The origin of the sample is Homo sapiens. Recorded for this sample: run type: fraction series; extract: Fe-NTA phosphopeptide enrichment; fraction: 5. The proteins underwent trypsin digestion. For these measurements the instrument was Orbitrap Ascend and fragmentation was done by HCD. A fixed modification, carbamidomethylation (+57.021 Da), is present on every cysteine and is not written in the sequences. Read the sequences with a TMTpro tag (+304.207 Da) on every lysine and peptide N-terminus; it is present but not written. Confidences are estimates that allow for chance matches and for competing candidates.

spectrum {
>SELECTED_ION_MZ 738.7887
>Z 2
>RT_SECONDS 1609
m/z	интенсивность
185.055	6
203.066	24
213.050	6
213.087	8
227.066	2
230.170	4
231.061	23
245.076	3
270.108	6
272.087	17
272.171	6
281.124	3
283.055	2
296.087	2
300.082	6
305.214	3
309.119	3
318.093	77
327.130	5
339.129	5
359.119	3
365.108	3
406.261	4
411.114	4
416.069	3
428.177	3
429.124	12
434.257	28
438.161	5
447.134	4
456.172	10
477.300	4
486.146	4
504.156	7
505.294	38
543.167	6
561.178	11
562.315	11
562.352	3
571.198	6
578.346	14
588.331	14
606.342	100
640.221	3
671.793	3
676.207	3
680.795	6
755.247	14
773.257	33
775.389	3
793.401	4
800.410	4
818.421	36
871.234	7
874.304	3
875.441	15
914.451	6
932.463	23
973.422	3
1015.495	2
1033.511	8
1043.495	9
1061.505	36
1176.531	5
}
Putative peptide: EATPDGGEDS[+79.9663]D
Confidence: near certain
Mods: phosphorylation on S10; Elemental formula: C49[13C]7H87N12[15N]2O30P; Calculated mass: 1475.5626 Da; Intensity explained: 76%; Backbone bonds with an ion: 8 of 10; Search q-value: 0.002; From protein: Dysbindin (DTNBP1, Q96EV8); Protein positions: 340-350; Species: Homo sapiens; Observed mass: 1475.563 Da; Peptide ends: one end was not made by the enzyme
Annotated peaks: 606.34: b3 | 318.09: y3-H3PO4 | 505.29: b2 | 818.42: b5 | 1061.51: b8 | 773.26: y8-H3PO4 | 434.26: b1 | 203.07: y2-H3PO4 | 932.46: b7 | 875.44: b6 | 578.35: a3 | 588.33: b3-H2O | 561.18: y6-H3PO4 | 456.17: int. PDGGE | 1043.50: b8-H2O | 1033.51: a8 | 213.09: int. PD | 871.23: y8 | 504.16: y5-H3PO4 | 571.20: int. PDGGED | 270.11: int. PDG | 914.45: b7-H2O | 327.13: int. PDGG | 1176.53: b9 | 447.13: y4-H3PO4 | 800.41: b5-H2O | 406.26: a1 | 477.30: a2 | 874.30: y9-H3PO4 | 359.12: int. DGGE | 305.21: tag ion | 676.21: y7-H3PO4 | 416.07: y3 | 245.08: int. ED | 227.07: int. ED-H2O